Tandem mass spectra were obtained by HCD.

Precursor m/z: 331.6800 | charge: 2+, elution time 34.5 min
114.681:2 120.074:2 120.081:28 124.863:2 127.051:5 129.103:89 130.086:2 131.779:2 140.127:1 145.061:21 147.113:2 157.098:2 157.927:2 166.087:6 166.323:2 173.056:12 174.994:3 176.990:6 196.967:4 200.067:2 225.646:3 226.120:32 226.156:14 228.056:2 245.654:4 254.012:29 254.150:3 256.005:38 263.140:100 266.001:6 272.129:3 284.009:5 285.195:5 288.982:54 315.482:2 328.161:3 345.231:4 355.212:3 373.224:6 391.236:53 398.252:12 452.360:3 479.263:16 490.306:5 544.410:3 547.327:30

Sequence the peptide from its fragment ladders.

The 2+ precursor ion, m/z 331.6800, has neutral mass 661.345 Da.

Starting from water plus a proton (19.018), the y series reads from the C-terminus:
y1 166.087: +147.069 = F
y2 263.140: +97.053 = P
y3 391.236: +128.096 = K
y4 490.306: +99.070 = V
y5 547.327: +57.021 = G
The whole peptide (MH+) lies 115.03 above the last y ion, matching possibly D

The b ions, taken from the N-terminus, build up from a proton (1.007):
b2 173.056: +172.049 = possibly D + G
b3 272.129: +99.073 = V
Last b ion to whole peptide (MH+, less water): 372.21 = a gap, not read here

Result: <115.03>GVKPF, incomplete where a mass is shown.

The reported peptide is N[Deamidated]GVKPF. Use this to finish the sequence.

Gap 115.03 -> N[Deamidated] (115.027)
The whole peptide comes to 661.344 Da, against 661.345 measured.

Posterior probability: 98%
Explained peaks: y2 at 263.140 | internal GV-CO at 129.103 | y3 at 391.236 | y5 at 547.327 | F immonium at 120.081 | a2 at 145.061 | b5-H2O at 479.263 | internal KP at 226.156 | b2 at 173.056 | y3-H2O at 373.224 | y1 at 166.087 | internal GVK at 285.195 | y4 at 490.306 | y4^2+ at 245.654 | b3 at 272.129 | internal GV at 157.098